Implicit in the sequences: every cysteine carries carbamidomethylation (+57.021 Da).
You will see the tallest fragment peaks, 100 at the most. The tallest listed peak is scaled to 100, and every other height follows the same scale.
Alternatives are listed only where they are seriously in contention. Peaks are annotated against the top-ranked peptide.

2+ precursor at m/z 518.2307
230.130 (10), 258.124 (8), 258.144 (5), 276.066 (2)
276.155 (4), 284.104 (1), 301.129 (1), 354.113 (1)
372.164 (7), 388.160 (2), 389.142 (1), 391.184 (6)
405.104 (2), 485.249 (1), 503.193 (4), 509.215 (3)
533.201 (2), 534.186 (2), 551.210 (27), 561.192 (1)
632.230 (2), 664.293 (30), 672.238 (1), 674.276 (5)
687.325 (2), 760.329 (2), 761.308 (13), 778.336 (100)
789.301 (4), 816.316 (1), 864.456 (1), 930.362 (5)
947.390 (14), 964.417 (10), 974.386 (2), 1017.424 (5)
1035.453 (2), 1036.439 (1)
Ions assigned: 230.130 (a2) | 258.124 (b2) | 258.144 (y2-H2O) | 276.066 (internal-CD) | 276.155 (y2) | 301.129 (internal-WN) | 372.164 (b3) | 391.184 (y3) | 405.104 (internal-CDE) | 485.249 (b4) | 503.193 (internal-NLCD) | 533.201 (y4-H2O) | 534.186 (y4-NH3) | 551.210 (y4) | 664.293 (y5) | 760.329 (y6-H2O) | 761.308 (y6-NH3) | 778.336 (y6) | 947.390 (y7-NH3) | 964.417 (y7) | 1035.453 (parent)
ID: AWNLCDEK [99%]
PTMs: only the fixed ones | Calculated monoisotopic mass: 1034.4491 Da | Intensity explained: 87% | Backbone bonds with an ion: 6 of 7 | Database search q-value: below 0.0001 | From protein: Uncharacterized protein (Amuc_1473, B2UL22) | Protein positions: 329-336 | Organism: Akkermansia muciniphila | Neutral mass: 1034.447 Da | Order not shown by the fragments: E7-K8

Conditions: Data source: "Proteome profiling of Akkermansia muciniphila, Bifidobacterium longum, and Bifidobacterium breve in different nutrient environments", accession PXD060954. Species of origin: Akkermansia muciniphila ATCC BAA-835. Recorded for this sample: strain: ATCC BAA-835; treatment: monoculture; medium: BHI base medium; material: cell pellet; time: 24 h. enzyme=trypsin. Spectra were acquired on timsTOF Pro.